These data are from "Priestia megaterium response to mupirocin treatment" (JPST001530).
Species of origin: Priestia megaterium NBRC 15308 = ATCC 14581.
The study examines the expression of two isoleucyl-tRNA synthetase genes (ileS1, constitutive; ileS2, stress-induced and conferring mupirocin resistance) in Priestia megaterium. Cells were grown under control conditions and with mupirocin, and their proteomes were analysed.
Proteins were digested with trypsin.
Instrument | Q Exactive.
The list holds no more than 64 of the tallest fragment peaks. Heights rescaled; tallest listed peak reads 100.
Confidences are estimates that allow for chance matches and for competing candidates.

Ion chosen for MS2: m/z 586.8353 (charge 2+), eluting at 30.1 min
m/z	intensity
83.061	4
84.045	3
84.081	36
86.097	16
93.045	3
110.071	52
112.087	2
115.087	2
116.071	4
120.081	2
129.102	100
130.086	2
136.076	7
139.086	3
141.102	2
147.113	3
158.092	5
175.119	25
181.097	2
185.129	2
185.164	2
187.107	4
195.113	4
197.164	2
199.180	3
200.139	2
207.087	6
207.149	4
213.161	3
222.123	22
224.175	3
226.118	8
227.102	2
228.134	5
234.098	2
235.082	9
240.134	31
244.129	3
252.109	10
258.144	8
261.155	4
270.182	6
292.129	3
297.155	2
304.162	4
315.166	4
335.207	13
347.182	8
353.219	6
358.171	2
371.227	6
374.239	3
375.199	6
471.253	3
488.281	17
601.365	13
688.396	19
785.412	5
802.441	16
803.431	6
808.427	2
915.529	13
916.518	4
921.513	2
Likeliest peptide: EKLNSILAER
P(correct): 0.99
Lower-ranked matches: none in contention
Mods: none
Mass error: -0.0 ppm
Explained intensity: 42%
Source protein: ATP-dependent Clp protease proteolytic subunit (clpP, A0A0B6AP00)
Position in protein: 148-157
Precursor neutral mass: 1171.656 Da
Residues the ladder does not order: E1-K2
Assignments:
- 84.045: immonium E-H2O
- 84.081: immonium K-NH3
- 86.097: immonium L/I
- 112.087: immonium R-NH3
- 158.092: y1-NH3
- 175.119: y1
- 240.134: b2-H2O
- 258.144: b2
- 297.155: int LNS-H2O
- 304.162: y2
- 315.166: int LNS
- 353.219: b3-H2O
- 358.171: y3-NH3
- 371.227: b3
- 375.199: y3
- 471.253: y4-NH3
- 488.281: y4
- 601.365: y5
- 688.396: y6
- 785.412: y7-NH3
- 802.441: y7
- 915.529: y8